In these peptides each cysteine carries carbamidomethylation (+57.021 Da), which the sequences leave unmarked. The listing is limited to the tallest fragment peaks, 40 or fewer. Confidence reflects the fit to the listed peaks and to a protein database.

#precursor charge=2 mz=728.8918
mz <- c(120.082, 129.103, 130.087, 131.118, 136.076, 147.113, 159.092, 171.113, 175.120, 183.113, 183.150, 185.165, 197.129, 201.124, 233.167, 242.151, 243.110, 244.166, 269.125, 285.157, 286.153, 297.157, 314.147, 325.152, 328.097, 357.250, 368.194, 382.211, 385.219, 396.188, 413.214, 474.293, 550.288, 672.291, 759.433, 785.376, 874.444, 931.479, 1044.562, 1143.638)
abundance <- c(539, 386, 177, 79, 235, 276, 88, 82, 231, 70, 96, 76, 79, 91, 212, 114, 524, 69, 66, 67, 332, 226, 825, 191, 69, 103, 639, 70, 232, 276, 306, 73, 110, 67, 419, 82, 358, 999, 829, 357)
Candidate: AGNAVIGN(deam)GIDDVLK [high]
PTMs: deamidation on N8
Theoretical neutral mass: 1455.7569 Da
Precursor mass error: +8.3 ppm
Bond coverage: 8 of 14
Precursor neutral mass: 1455.769 Da
Peaks accounted for: [(931.48, "y9"), (1044.56, "y10"), (314.15, "b4"), (243.11, "b3"), (759.43, "y7"), (129.10, "y1-H2O"), (874.44, "y8"), (1143.64, "y11"), (286.15, "a4"), (413.21, "b5"), (147.11, "y1"), (396.19, "b5-NH3"), (385.22, "a5"), (130.09, "y1-NH3"), (171.11, "internal AV"), (474.29, "y4"), (285.16, "internal NAV")]

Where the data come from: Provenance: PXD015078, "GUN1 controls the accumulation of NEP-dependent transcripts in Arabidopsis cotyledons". Organism(s): Arabidopsis thaliana. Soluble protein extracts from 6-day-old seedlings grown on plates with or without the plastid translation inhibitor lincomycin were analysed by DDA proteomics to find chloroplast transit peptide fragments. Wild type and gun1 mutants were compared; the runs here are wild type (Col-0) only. Peptides were produced with trypsin as the protease. Instrument | Q Exactive.